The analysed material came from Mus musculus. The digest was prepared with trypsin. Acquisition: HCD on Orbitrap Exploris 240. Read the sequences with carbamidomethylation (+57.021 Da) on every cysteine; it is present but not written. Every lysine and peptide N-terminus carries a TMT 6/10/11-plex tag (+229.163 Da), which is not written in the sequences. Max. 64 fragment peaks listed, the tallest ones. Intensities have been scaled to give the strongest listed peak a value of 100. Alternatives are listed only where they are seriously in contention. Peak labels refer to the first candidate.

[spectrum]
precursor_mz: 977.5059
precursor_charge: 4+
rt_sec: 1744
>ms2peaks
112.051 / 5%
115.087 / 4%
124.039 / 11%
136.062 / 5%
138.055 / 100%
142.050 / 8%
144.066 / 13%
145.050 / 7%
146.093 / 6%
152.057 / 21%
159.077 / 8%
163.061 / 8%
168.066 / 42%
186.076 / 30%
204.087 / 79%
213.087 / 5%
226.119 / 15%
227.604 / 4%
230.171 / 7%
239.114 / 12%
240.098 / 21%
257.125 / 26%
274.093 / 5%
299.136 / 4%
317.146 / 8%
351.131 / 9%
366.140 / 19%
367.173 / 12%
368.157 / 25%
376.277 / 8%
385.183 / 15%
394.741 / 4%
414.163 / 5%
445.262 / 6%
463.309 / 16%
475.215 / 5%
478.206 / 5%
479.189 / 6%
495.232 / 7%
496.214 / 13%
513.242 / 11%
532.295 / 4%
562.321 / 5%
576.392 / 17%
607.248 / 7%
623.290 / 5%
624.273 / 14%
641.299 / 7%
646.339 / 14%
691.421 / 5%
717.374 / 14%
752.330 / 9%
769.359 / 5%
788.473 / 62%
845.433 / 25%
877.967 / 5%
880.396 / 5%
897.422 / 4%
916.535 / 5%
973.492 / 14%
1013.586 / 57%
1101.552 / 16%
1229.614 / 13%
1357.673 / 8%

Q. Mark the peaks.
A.
m/z 376.28: y(1) +K
m/z 463.31: y(2) +S
m/z 576.39: y(3) +L
m/z 691.42: y(4) +D
m/z 788.47: y(5) +P
m/z 394.74: y(5)^2
m/z 916.54: y(6) +Q
m/z 1013.59: y(7) +P
m/z 445.26: b(3) +GSA
m/z 532.30: b(4) +S
m/z 646.34: b(5) +N
m/z 717.37: b(6) +A
m/z 845.43: b(7) +Q
m/z 973.49: b(8) +Q
m/z 1101.55: b(9) +Q
m/z 1229.61: b(10) +Q
m/z 1357.67: b(11) +Q
m/z 562.32: y(8)-18^2
m/z 385.18: int QQQ
m/z 513.24: int QQQQ
m/z 230.17: tag ion

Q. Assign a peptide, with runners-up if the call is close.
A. GSASNAQQQQQQQQQQQQQQQQQPQPDLSK
Estimated confidence: secure

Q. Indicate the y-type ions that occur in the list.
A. y1, y2, y3, y4, y5, y6 and y7.